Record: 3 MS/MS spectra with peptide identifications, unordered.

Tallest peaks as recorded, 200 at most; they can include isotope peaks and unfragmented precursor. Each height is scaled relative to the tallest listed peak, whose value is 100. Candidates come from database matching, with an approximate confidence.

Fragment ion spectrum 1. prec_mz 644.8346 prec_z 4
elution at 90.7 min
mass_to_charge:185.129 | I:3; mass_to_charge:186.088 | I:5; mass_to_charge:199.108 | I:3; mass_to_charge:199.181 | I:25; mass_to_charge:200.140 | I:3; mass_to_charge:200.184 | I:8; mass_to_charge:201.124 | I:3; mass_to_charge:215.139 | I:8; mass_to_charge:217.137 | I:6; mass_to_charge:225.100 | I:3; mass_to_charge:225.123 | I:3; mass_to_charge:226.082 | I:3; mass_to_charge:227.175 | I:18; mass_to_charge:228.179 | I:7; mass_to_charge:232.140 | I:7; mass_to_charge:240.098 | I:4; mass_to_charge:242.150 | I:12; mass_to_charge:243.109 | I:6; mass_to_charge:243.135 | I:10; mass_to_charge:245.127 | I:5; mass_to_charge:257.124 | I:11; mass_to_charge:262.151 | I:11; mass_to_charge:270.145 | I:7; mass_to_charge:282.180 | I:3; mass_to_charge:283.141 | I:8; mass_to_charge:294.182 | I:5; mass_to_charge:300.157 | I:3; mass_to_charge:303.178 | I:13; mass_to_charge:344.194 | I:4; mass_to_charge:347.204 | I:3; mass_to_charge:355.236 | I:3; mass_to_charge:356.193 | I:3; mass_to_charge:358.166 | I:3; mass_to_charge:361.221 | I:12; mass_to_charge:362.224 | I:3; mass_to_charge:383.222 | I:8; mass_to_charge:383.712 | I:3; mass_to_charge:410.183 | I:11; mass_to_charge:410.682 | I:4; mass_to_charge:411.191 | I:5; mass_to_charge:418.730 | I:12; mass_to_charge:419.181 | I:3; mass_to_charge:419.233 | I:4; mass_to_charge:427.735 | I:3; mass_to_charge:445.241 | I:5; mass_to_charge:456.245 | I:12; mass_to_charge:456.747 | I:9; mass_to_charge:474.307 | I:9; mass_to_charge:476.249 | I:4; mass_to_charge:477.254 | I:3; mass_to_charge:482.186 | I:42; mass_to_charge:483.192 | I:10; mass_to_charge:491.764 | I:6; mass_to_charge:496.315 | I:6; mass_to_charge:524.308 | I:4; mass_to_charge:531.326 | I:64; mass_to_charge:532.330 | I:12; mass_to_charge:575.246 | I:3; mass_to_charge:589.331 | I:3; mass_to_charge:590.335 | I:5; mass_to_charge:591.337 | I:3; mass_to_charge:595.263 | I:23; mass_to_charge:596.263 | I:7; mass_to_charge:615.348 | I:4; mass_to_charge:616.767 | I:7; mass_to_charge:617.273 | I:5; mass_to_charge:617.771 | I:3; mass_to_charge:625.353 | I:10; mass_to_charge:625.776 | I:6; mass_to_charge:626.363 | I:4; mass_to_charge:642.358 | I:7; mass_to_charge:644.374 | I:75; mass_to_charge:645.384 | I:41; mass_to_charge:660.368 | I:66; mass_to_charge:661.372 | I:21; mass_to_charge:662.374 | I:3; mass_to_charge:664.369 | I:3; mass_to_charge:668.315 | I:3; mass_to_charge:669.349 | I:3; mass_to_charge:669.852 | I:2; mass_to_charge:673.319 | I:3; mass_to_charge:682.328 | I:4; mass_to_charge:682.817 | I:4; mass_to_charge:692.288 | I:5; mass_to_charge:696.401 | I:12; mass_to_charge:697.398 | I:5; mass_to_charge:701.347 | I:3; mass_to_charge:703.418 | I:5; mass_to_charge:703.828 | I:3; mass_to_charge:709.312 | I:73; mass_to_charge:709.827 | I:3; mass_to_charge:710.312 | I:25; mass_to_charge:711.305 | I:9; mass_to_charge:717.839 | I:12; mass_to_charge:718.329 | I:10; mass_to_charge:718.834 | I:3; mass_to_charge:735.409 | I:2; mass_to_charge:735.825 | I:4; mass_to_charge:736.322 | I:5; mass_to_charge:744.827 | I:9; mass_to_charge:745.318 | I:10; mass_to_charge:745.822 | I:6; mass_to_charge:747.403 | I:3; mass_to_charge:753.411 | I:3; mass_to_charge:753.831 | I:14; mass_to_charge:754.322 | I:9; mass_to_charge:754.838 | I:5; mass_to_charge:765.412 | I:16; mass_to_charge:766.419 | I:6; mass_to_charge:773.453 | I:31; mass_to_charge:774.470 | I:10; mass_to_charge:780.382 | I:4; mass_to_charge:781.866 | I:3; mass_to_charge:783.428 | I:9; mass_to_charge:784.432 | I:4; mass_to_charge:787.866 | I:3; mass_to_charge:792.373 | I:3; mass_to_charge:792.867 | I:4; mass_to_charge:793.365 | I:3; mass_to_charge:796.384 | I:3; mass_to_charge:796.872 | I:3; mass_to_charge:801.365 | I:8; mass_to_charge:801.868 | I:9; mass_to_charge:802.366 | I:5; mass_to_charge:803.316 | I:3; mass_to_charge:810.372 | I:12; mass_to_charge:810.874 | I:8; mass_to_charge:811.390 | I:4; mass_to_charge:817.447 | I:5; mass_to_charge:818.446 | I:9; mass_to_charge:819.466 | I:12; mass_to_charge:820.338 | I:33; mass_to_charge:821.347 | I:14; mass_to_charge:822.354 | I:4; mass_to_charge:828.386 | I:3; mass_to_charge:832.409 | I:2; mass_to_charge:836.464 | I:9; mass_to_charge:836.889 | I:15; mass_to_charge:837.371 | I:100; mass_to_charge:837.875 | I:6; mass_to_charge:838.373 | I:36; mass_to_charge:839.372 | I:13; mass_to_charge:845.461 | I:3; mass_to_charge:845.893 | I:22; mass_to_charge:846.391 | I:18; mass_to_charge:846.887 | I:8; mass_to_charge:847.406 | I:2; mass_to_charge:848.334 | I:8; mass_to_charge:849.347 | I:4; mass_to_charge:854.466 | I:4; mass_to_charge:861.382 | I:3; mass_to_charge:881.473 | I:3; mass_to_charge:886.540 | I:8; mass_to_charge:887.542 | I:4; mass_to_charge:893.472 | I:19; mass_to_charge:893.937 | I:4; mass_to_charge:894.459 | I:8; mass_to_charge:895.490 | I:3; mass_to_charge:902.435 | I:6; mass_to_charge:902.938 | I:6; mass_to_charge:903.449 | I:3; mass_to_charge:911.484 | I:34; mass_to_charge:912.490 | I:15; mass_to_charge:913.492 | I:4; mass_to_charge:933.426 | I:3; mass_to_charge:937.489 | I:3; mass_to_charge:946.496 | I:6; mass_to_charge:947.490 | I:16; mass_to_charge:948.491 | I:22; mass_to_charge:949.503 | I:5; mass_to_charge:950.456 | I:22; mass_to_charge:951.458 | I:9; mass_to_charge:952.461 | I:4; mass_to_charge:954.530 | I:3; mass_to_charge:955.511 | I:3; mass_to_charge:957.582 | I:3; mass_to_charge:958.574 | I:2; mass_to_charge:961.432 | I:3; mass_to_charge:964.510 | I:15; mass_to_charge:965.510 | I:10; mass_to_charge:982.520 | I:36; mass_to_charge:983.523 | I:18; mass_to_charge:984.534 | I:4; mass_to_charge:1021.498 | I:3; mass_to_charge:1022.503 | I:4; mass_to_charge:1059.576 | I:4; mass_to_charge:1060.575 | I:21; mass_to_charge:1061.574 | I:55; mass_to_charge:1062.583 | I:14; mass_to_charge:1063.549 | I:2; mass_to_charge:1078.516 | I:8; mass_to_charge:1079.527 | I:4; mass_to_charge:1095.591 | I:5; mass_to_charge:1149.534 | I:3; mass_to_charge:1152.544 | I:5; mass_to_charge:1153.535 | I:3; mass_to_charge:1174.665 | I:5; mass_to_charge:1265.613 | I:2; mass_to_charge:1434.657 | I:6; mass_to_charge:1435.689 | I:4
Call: QGAPGQGGGGGLSHEDTLALLEGLVSR [fairly high]
Measured neutral mass: 2575.309 Da
Residues whose order the peaks leave open: Q1-G2, P4-T17, S26-R27
Labelled peaks:
m/z 660.368: y6
m/z 531.326: y5
m/z 773.453: y7
m/z 845.893: b19++
m/z 950.456: b21-NH3++
m/z 661.372: y6 iso1
m/z 846.391: b19++ iso1
m/z 836.889: b19-H2O++
m/z 753.831: b17++
m/z 532.330: y5 iso1
m/z 810.372: b18++
m/z 361.221: y3
m/z 262.151: y2
m/z 257.124: b3
m/z 745.318: b17-NH3++
m/z 744.827: b17-H2O++
m/z 801.868: b18-NH3++
m/z 474.307: y4
m/z 810.874: b18++ iso1
m/z 846.887: b19++ iso2
m/z 283.141: int PGQ
m/z 801.365: b18-H2O++
m/z 886.540: y8
m/z 642.358: y6-H2O
m/z 745.822: b17-NH3++ iso1
m/z 243.109: int GQG
m/z 902.435: b20++
m/z 902.938: b20++ iso1
m/z 186.088: b2
m/z 245.127: y2-NH3
m/z 802.366: b18-NH3++ iso1
m/z 887.542: y8 iso1
m/z 344.194: y3-NH3
m/z 240.098: b3-NH3
m/z 300.157: int LEG
m/z 362.224: y3 iso1
m/z 957.582: y9
m/z 662.374: y6 iso2

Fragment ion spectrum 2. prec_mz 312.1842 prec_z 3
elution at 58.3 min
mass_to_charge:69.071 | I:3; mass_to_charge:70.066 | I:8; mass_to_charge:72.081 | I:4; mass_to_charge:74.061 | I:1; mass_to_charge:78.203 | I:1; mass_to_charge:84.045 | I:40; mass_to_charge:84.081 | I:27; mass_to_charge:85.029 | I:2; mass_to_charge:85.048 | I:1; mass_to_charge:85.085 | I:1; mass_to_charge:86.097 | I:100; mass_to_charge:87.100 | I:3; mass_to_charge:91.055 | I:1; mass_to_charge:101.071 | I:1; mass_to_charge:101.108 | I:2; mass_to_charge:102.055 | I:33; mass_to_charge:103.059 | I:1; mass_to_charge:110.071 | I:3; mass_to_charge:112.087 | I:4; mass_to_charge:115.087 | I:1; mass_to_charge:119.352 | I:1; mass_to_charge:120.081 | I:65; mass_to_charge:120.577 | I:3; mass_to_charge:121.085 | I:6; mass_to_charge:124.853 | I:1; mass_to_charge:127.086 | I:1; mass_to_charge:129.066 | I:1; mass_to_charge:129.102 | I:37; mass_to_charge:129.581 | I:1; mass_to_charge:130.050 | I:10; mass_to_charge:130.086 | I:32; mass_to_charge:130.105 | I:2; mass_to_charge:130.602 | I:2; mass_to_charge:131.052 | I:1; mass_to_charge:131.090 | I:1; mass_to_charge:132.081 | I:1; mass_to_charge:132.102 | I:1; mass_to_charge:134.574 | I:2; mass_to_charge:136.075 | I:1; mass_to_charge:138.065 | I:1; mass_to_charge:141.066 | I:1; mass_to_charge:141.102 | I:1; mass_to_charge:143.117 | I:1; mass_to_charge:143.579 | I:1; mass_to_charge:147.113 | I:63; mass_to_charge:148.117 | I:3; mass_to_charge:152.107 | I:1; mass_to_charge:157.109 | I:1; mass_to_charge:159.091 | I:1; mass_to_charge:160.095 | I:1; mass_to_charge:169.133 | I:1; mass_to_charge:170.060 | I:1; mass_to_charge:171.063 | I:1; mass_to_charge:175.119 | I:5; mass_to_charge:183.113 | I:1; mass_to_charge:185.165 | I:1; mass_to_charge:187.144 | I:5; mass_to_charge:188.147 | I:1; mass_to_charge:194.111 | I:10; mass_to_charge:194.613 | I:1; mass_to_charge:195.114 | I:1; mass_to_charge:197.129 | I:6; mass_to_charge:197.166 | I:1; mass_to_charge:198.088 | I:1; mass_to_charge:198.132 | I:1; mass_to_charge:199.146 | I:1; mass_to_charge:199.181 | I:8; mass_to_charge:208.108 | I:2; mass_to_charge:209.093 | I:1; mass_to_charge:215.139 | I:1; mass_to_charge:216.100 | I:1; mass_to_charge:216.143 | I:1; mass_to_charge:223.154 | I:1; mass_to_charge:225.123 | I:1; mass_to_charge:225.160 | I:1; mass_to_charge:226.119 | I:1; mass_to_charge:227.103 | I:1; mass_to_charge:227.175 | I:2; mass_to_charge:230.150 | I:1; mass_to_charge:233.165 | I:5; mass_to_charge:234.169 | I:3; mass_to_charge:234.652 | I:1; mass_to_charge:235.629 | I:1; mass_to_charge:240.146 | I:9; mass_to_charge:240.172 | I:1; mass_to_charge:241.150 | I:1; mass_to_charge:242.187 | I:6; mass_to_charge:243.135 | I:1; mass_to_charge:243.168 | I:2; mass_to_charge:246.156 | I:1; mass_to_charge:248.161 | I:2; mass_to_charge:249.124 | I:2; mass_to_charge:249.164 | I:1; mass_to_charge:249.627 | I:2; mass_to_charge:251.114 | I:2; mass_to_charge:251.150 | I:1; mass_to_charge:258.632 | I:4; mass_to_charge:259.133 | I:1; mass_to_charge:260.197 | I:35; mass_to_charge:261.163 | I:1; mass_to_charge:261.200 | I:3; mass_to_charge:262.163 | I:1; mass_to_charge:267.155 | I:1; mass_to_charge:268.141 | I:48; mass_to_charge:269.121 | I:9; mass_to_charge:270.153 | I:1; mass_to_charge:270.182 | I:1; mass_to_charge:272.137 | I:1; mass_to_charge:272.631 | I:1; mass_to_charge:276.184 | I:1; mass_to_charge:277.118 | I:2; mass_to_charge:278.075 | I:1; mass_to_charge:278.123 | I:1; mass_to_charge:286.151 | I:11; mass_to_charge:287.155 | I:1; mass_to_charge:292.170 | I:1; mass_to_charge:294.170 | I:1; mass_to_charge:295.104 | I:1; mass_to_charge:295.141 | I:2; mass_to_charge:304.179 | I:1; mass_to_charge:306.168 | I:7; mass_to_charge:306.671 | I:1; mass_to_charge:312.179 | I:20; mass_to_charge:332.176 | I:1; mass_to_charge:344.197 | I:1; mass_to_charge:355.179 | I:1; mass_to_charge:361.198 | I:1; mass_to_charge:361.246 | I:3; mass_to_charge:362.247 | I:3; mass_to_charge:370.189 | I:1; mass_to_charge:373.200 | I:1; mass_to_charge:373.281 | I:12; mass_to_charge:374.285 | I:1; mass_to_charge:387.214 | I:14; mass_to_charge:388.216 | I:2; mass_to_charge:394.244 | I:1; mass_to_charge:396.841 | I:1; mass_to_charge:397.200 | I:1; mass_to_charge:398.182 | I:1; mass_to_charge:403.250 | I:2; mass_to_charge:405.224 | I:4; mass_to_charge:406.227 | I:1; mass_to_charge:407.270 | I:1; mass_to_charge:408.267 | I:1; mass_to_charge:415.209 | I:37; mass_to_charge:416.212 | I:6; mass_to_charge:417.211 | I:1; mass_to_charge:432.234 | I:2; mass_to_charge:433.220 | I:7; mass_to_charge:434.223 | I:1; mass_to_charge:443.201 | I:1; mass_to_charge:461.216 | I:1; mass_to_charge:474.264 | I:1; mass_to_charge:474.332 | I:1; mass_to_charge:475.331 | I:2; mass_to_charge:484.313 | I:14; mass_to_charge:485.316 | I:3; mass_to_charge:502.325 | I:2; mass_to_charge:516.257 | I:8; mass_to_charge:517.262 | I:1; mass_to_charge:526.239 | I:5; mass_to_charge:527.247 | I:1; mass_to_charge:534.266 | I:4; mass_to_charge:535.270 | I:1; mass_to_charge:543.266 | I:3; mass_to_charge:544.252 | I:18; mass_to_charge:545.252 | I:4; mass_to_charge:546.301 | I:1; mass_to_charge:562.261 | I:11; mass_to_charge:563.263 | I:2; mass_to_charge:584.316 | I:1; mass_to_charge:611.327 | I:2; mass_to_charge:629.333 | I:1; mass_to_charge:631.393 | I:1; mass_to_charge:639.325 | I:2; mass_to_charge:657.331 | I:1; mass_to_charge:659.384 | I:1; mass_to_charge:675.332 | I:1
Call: ERFELLK [high]
Measured neutral mass: 933.531 Da
Residues whose order the peaks leave open: none
Labelled peaks:
m/z 86.097: immonium L/I
m/z 120.081: immonium F
m/z 147.113: y1
m/z 268.141: b2-H2O
m/z 84.045: immonium E-H2O
m/z 129.102: y1-H2O
m/z 415.209: b3-H2O
m/z 260.197: y2
m/z 102.055: a1
m/z 130.086: y1-NH3
m/z 84.081: immonium K-NH3
m/z 544.252: b4-H2O
m/z 484.313: y4-H2O
m/z 373.281: y3
m/z 286.151: b2
m/z 562.261: b4
m/z 269.121: b2-NH3
m/z 199.181: int LL-CO
m/z 433.220: b3
m/z 121.085: immonium F iso1
m/z 242.187: y2-H2O
m/z 416.212: b3-H2O iso1
m/z 187.144: y3++
m/z 112.087: immonium R-NH3
m/z 534.266: a4
m/z 545.252: b4-H2O iso1
m/z 405.224: a3
m/z 148.117: y1 iso1
m/z 261.200: y2 iso1
m/z 87.100: immonium L/I iso1
m/z 485.316: y4-H2O iso1
m/z 227.175: int LL
m/z 243.168: y2-NH3
m/z 101.108: immonium K
m/z 249.124: int FE-CO
m/z 277.118: int FE
m/z 403.250: y6++
m/z 134.574: b2-H2O++
m/z 208.108: b3-H2O++
m/z 563.263: b4 iso1
m/z 130.602: y2++
m/z 502.325: y4
m/z 272.631: b4-H2O++
m/z 74.061: y1++
m/z 374.285: y3 iso1
m/z 546.301: int RFEL
m/z 215.139: int EL-CO
m/z 434.223: b3 iso1
m/z 85.085: immonium K-NH3 iso1
m/z 657.331: b5-H2O
m/z 85.048: immonium E-H2O iso1
m/z 535.270: a4 iso1
m/z 243.135: int EL
m/z 287.155: b2 iso1
m/z 276.184: int RF-CO
m/z 143.579: b2++
m/z 394.244: y6-H2O++
m/z 103.059: a1 iso1
m/z 304.179: int RF
m/z 225.123: int EL-H2O
m/z 406.227: a3 iso1
m/z 216.143: int EL-CO iso1
m/z 278.123: int FE iso1

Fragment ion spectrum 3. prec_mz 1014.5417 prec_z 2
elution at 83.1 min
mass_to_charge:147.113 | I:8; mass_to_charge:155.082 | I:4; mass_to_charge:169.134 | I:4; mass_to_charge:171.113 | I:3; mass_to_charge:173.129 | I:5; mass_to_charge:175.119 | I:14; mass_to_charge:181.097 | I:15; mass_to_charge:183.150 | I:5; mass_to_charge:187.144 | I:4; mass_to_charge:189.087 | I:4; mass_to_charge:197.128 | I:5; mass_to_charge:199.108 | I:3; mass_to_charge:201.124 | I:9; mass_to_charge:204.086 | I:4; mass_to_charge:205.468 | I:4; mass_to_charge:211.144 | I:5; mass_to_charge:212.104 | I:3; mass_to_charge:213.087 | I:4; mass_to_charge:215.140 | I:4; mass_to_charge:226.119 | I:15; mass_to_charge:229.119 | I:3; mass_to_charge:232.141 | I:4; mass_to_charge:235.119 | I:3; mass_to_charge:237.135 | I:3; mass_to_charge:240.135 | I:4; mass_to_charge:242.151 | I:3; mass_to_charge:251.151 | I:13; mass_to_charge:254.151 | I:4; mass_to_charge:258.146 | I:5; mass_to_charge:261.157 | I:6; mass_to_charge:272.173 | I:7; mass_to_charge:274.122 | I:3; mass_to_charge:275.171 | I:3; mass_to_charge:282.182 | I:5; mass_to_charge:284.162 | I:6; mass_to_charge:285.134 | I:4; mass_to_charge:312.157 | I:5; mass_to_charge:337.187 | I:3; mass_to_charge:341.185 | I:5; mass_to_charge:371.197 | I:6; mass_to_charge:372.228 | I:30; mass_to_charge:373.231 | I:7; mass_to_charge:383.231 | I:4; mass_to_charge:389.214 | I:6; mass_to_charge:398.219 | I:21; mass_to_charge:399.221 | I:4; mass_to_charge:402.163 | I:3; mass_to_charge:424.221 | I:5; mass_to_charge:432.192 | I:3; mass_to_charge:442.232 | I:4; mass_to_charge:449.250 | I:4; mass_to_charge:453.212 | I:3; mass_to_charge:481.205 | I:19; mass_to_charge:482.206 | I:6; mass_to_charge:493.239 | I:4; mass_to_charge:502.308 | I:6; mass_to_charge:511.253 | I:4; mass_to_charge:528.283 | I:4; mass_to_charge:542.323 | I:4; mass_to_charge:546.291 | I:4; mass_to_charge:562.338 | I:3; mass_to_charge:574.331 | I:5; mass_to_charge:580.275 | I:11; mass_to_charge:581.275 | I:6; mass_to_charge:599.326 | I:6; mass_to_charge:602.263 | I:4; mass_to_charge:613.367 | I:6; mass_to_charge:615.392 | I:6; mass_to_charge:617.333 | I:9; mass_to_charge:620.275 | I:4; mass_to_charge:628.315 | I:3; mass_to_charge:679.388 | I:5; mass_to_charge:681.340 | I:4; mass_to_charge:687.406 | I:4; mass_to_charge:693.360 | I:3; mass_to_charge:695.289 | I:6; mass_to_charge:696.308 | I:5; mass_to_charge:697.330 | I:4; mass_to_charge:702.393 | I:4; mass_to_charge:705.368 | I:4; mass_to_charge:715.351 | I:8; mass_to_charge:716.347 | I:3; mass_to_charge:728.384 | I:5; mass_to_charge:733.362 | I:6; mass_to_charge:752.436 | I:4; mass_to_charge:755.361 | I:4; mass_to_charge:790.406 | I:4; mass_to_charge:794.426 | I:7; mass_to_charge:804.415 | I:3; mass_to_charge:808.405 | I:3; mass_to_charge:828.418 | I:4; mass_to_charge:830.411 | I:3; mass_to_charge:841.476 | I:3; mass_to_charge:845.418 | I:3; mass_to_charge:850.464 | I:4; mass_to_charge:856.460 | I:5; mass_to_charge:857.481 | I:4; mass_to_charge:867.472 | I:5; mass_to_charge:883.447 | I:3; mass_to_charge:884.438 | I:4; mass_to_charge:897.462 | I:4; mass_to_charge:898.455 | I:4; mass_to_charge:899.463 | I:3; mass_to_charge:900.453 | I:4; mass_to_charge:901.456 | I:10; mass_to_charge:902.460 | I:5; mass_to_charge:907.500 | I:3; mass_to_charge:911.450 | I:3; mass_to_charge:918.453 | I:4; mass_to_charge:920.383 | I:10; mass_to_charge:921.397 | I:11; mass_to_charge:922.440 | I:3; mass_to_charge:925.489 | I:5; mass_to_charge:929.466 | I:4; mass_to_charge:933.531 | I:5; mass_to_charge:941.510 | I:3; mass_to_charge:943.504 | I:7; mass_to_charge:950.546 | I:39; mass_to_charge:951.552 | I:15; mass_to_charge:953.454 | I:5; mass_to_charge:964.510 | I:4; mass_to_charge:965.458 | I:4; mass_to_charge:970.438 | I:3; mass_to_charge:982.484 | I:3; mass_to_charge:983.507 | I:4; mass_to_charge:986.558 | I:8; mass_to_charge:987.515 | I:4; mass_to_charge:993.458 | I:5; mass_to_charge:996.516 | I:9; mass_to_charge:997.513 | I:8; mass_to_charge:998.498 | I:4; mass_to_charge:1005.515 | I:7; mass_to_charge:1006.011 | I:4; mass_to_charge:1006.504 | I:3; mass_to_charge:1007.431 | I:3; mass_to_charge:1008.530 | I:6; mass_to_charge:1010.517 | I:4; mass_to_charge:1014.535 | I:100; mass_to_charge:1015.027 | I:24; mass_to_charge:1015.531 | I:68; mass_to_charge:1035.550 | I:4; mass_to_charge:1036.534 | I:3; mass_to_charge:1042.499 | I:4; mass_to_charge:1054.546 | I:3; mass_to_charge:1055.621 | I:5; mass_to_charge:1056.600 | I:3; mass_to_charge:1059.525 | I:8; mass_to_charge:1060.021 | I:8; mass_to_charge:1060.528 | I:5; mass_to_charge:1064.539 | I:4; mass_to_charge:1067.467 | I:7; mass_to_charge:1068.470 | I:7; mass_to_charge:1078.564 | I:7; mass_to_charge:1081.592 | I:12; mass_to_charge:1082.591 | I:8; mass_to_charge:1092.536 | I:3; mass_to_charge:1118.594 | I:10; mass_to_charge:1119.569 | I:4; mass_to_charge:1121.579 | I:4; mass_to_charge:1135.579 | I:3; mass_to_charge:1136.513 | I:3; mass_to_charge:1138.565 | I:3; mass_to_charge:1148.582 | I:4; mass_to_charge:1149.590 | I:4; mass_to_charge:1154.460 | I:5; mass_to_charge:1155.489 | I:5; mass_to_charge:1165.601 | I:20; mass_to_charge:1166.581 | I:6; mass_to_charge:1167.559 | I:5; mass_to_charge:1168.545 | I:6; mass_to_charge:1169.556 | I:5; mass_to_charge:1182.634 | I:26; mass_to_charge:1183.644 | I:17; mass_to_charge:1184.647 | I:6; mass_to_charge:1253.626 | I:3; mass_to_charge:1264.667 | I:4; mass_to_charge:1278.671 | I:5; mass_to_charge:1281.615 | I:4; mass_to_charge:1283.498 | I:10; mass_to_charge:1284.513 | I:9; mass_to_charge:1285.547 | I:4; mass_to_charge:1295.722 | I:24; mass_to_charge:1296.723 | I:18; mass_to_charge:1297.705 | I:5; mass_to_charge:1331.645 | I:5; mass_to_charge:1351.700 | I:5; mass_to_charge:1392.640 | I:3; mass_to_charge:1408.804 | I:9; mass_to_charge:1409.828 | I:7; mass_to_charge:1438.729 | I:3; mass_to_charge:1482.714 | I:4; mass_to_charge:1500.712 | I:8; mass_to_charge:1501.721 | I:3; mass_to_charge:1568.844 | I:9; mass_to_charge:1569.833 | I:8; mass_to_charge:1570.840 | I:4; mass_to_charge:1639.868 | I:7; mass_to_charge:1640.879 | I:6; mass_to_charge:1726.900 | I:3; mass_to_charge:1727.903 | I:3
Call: TSLSAC[Carbamidomethyl]IITMPTHLIQNK [high]
Measured neutral mass: 2027.069 Da
Residues whose order the peaks leave open: T1-S2, S4-A5, P11-T12
Labelled peaks:
m/z 1014.535: p++
m/z 950.546: y8
m/z 1182.634: y10
m/z 1295.722: y11
m/z 1165.601: y10-NH3
m/z 1296.723: y11 iso1
m/z 1183.644: y10 iso1
m/z 951.552: y8 iso1
m/z 1081.592: y9
m/z 1408.804: y12
m/z 1568.844: y13
m/z 147.113: y1
m/z 1082.591: y9 iso1
m/z 715.351: b7-H2O
m/z 1639.868: b15
m/z 733.362: b7
m/z 1184.647: y10 iso2
m/z 389.214: y3
m/z 502.308: y4
m/z 261.157: y2
m/z 284.162: b3-H2O
m/z 371.197: b4-H2O
m/z 1640.879: b15 iso1
m/z 615.392: y5
m/z 933.531: y8-NH3
m/z 752.436: y6
m/z 620.275: b6
m/z 442.232: b5-H2O
m/z 929.466: b9-H2O
m/z 189.087: b2
m/z 602.263: b6-H2O
m/z 449.250: int PTHL
m/z 705.368: a7
m/z 1727.903: y15 iso1
m/z 432.192: int LSAC[Carbamidomethyl]
m/z 1726.900: y15
m/z 562.338: int PTHLI

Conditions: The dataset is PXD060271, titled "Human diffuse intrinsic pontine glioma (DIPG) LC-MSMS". The biological source of the sample is Homo sapiens. Experimental condition: material: cells; extract: anti-Flag immunoprecipitation. Proteolysis: trypsin. Data were collected with HCD fragmentation on Q Exactive HF.